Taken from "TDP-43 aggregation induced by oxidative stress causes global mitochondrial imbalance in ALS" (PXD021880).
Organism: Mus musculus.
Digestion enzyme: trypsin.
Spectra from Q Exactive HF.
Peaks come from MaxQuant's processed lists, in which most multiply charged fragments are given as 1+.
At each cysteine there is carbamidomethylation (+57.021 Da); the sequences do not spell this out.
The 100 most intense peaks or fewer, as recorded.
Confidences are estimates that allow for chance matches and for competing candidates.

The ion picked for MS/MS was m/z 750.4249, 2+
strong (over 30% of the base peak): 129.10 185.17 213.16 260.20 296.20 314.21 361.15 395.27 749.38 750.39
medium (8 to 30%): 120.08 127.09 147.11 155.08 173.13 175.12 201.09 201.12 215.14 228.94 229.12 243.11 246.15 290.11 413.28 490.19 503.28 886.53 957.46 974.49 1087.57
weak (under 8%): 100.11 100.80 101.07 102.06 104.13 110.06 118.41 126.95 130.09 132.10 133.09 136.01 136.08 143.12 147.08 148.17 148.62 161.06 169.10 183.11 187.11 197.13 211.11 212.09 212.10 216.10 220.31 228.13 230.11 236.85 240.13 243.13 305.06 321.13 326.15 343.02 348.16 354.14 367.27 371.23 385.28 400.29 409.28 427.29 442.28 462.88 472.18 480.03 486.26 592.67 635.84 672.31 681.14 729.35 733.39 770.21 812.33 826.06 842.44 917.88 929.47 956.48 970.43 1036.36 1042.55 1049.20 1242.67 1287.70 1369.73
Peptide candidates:
1. VLTVINQTQKENL - 0.99
PTMs: none
Elemental formula: C65H114N18O22
Error: -0.2 ppm
Share of listed intensity explained: 48%
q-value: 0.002
Species: Mus musculus
Precursor neutral mass: 1498.835 Da
Termini: one end was not made by the enzyme
Residues the ladder does not order: V1-L2, N6-Q9, K10-E11
Matched peaks:
m/z 132.10: y1
m/z 246.15: y2
m/z 503.28: y4
m/z 974.49: y8
m/z 1087.57: y9
m/z 1287.70: y11
m/z 213.16: b2
m/z 314.21: b3
m/z 413.28: b4
m/z 228.13: y2-H2O
m/z 229.12: y2-NH3
m/z 486.26: y4-NH3
m/z 842.44: y7-H2O
m/z 956.48: y8-H2O
m/z 957.46: y8-NH3
m/z 635.84: y11-NH3++
m/z 296.20: b3-H2O
m/z 395.27: b4-H2O
m/z 185.17: a2
m/z 385.28: a4
m/z 173.13: internal TV-CO
m/z 183.11: internal TV-H2O
m/z 197.13: internal LT-H2O
m/z 201.12: internal TV
m/z 212.10: internal QT-H2O
m/z 215.14: internal LT
m/z 230.11: internal QT
m/z 243.11: internal NQ
m/z 427.29: internal LTVI
m/z 101.07: imm. Q
m/z 102.06: imm. E